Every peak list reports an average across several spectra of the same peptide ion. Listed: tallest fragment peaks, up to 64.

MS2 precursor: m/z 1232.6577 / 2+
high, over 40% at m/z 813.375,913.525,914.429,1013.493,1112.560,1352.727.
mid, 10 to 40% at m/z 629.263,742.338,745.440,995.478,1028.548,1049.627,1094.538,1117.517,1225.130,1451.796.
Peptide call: WQAQDLATVVPNLDPAGLDLLSK
Certainty: fairly confident
Monoisotopic mass: 2463.3009 Da; Matched intensity: 89%; Bonds covered: 9 of 22; Protein: Cell division control protein 2 homolog (CDC2, P23111); Residues the ladder does not order: W1-D5, P11-L13, P15-A16, G17-K23
Ions assigned: 629.263 b5 | 742.338 b6 | 745.440 y7 | 813.375 b7 | 913.525 y9 | 914.429 b8 | 995.478 b9-H2O | 1013.493 b9 | 1028.548 y10 | 1094.538 b10-H2O | 1112.560 b10 | 1352.727 y13 | 1451.796 y14

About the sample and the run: The sample was prepared from Zea mays. Precursors were fragmented using CID.